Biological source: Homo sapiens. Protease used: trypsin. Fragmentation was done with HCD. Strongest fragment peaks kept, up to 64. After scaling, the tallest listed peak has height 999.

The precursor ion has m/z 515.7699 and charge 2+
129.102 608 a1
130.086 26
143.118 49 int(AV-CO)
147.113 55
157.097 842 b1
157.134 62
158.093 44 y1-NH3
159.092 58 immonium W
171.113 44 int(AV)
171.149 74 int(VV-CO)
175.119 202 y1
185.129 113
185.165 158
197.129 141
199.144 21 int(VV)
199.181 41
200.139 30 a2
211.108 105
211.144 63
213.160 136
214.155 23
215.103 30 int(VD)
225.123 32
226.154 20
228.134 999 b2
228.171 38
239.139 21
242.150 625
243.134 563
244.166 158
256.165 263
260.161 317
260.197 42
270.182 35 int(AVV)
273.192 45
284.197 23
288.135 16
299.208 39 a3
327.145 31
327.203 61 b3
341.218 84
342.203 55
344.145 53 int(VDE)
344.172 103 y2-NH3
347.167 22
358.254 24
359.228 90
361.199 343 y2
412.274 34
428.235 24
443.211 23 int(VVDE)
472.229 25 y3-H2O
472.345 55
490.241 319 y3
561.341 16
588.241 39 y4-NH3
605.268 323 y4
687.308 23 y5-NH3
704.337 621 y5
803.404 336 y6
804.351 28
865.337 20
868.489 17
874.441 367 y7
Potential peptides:
1. (+43.01)-LAVVDEWR | near certain, 99%
Formula: C46H71N13O14
Calculated mass: 1029.5243 Da
Precursor error: +0.9 ppm
Intensity explained: 61%
Cleavages seen: 7 of 7
Protein: N-acylneuraminate cytidylyltransferase (CMAS, Q8NFW8)
Species: Homo sapiens
Order not shown by the fragments: none